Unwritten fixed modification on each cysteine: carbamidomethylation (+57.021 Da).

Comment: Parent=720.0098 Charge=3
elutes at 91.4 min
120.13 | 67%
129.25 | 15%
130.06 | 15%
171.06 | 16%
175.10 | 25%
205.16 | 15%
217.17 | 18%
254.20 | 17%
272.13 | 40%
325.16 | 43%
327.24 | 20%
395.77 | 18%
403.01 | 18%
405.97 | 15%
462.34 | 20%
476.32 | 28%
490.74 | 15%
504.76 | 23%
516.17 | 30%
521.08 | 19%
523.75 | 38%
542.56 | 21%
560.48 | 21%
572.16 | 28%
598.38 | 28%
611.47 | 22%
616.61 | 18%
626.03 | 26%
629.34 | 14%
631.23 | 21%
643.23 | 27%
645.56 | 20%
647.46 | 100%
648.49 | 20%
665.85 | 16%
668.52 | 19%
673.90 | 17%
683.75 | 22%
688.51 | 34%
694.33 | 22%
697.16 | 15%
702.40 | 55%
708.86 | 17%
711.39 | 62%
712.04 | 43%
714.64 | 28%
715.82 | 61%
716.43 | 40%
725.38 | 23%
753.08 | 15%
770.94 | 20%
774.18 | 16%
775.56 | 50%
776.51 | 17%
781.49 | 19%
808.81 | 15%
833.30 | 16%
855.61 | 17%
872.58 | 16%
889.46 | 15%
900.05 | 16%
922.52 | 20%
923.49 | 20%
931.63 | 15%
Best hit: GLTAPEATFSTCFGAPFMPR [0.90]
Molecular formula: C97H144N24O28S2
Mass error: +2.4 ppm
Bonds covered: 5 of 19
From protein: Phosphoenolpyruvate carboxykinase (ATP) (pckA, A9W382)
Position in protein: 388-407
Precursor neutral mass: 2157.008 Da
Peak annotations: F immonium = 120.13, b2 = 171.06, y1 = 175.10, b3-H2O or y2-H2O = 254.20, y2 or b3 = 272.13, b4-H2O = 325.16, y5-H2O = 629.34, y5 = 647.46, y5 M+1 = 648.49, b14-H2O++ = 712.04, y7 = 775.56, y7 M+1 = 776.51, y8 = 922.52

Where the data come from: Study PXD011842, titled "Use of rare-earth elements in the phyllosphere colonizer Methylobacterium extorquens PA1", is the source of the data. This one is from Methylorubrum extorquens PA1. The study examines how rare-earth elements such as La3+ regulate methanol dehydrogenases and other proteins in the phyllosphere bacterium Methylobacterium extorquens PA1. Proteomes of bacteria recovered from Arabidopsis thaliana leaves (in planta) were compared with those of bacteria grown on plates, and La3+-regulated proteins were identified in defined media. Experimental condition: strain: PA1; material: bacterial cells; setting: in planta (Arabidopsis thaliana phyllosphere). The proteins had been digested by trypsin. Note that the data were acquired on Orbitrap Fusion with HCD fragmentation. Fragment m/z values are accurate only to about 0.5.